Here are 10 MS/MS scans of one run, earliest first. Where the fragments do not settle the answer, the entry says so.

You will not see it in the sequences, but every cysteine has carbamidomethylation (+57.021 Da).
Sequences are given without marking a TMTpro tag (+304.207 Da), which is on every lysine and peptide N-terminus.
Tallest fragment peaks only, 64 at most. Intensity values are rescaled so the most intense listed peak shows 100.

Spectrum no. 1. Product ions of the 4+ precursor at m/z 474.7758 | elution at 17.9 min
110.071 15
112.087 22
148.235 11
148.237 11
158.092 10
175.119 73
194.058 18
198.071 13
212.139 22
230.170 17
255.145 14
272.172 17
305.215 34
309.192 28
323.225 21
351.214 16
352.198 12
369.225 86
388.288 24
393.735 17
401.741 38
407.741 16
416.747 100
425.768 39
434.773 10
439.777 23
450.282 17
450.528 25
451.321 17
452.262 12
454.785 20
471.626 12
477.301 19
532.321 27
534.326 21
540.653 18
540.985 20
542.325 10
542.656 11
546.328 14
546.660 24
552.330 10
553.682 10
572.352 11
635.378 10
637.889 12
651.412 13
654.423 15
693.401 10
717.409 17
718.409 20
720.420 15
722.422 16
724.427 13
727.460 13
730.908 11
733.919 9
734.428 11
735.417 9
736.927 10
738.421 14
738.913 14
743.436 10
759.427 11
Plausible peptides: no confident match

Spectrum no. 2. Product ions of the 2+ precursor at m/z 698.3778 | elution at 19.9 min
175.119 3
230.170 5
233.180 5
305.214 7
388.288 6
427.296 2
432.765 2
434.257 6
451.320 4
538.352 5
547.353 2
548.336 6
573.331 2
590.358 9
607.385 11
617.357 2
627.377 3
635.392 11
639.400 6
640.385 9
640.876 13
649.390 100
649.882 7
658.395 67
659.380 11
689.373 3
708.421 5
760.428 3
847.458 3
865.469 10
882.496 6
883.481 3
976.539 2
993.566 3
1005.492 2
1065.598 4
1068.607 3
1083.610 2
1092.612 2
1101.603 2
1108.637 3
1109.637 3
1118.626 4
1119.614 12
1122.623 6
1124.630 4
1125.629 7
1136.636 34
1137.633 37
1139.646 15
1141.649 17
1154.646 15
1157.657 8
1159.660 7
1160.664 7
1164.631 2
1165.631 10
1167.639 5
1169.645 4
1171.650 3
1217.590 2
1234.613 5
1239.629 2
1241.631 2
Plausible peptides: no peptide assigned

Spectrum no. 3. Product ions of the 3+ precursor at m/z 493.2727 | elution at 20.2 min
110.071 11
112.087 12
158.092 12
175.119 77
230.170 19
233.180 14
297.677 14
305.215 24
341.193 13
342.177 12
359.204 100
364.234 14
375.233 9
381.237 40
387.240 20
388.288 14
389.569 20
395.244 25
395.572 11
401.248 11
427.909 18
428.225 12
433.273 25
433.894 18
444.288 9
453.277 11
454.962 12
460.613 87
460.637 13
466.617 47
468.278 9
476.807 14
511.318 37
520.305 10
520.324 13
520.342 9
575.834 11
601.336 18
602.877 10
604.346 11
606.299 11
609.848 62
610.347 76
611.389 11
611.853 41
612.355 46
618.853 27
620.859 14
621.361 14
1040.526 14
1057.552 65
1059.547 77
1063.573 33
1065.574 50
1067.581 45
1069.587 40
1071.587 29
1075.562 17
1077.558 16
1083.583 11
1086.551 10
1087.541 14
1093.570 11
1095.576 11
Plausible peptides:
* QSKS[Phospho]PSR	70%
Fragment assignments: 175.119 [y1], 359.204 [y3], 433.273 [b1], 520.305 [b2], 476.807 [b3++], 158.092 [y1-NH3], 341.193 [y3-H2O], 342.177 [y3-NH3], 428.225 [y4-H3PO4], 511.318 [b4-H3PO4++], 460.613 [p-H3PO4+++], 112.087 [imm. R-NH3], 305.215 [intact tag]

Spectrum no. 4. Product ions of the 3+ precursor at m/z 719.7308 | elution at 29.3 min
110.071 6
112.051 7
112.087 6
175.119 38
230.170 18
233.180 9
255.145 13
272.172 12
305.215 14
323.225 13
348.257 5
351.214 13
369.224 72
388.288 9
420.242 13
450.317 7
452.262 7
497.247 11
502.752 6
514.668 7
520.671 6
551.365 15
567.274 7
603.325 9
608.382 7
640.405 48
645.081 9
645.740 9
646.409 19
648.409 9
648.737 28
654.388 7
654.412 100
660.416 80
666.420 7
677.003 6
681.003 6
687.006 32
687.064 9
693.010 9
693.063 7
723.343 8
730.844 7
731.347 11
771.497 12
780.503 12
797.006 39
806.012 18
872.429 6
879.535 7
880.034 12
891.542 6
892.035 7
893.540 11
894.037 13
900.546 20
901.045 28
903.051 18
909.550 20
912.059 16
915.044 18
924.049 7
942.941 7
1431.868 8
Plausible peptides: unassigned

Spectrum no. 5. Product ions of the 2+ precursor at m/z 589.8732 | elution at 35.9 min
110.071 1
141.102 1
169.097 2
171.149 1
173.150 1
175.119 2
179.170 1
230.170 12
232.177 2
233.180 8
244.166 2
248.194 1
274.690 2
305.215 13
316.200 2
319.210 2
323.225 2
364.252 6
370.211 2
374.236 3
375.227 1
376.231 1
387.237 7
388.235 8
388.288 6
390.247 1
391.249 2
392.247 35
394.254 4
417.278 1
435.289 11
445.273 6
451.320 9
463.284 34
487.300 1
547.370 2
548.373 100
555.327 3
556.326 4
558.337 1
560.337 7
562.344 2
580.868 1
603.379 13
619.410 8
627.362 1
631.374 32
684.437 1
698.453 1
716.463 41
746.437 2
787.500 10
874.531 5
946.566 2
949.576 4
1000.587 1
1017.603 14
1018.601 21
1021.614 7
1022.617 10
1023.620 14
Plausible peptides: unassigned

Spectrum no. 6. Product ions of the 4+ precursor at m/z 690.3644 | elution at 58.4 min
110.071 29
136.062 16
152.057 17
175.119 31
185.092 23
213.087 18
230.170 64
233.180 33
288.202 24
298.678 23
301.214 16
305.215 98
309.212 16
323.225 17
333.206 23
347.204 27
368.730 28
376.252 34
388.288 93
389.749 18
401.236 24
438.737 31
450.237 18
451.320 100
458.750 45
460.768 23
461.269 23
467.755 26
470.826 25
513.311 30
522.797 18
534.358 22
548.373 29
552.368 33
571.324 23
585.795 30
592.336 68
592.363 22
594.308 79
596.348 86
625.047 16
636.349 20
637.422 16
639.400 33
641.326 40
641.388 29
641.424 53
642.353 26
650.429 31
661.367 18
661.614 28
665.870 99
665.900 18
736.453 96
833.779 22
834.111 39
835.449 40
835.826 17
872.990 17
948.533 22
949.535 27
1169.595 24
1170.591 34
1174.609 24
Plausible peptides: unidentified

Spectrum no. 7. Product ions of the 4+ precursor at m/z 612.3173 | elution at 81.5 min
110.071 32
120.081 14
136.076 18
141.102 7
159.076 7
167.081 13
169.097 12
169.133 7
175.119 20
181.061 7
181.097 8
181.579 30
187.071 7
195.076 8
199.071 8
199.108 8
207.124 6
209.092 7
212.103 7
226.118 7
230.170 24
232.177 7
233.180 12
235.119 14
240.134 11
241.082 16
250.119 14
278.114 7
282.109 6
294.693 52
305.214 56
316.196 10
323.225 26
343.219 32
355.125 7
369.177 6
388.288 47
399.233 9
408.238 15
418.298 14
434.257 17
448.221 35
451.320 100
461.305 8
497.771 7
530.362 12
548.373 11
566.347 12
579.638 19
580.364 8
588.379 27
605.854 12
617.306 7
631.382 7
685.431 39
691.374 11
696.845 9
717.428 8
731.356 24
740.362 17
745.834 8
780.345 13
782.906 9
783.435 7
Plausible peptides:
* TRS[Phospho]PS[Phospho]PTLGESLAPHK	50%
* T[Phospho]RSPS[Phospho]PTLGESLAPHK	15%
Fragment assignments, taking the likeliest candidate: 451.320 [y1], 588.379 [y2], 294.693 [y2++], 685.431 [y3], 343.219 [y3++], 745.834 [b10++], 631.382 [b3-H3PO4], 316.196 [b3-H3PO4++], 448.221 [b5-H3PO4++], 696.845 [b10-H3PO4++], 740.362 [b11-H3PO4++], 780.345 [b11-H2O++], 110.071 [imm. H], 305.214 [intact tag]

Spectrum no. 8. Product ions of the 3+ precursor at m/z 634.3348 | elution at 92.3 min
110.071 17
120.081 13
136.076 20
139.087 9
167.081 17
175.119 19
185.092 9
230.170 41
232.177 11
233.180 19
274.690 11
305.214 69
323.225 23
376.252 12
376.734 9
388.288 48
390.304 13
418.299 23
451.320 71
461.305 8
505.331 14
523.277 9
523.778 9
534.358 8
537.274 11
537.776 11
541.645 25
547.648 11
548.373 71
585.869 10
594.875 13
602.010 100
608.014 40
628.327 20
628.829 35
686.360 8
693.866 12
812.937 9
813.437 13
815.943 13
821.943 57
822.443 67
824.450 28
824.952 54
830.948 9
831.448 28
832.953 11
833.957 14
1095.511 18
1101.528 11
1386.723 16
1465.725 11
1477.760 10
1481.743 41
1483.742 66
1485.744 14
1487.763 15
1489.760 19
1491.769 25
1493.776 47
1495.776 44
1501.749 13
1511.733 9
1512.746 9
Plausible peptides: unassigned

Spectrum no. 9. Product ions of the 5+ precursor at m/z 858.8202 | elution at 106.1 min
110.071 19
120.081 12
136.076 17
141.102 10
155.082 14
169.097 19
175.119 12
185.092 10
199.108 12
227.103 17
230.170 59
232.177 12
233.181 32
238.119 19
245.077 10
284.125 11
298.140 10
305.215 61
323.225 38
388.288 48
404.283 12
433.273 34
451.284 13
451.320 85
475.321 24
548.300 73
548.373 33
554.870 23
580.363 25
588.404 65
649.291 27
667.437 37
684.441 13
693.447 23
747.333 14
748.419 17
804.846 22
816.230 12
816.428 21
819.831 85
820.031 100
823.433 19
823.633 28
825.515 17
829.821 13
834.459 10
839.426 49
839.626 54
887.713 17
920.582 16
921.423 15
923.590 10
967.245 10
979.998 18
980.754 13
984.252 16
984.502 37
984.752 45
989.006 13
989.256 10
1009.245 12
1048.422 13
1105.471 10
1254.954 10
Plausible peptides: unassigned

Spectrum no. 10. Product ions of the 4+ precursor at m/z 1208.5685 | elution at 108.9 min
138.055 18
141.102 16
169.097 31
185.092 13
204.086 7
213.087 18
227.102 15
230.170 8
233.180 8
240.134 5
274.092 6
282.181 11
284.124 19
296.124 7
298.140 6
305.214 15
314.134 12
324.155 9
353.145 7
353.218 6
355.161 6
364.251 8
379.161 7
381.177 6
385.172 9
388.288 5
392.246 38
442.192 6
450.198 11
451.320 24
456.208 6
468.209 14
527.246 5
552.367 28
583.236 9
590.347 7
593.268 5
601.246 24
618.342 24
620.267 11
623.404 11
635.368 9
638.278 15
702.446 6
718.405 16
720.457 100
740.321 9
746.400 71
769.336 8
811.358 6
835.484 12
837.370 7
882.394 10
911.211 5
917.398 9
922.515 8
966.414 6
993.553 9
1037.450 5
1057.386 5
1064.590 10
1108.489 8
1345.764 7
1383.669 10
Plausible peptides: not identified

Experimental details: Sample origin: Homo sapiens. Recorded for this sample: material: cortical organoids. Proteins were proteolysed with trypsin. Acquired on Orbitrap Fusion Lumos with HCD.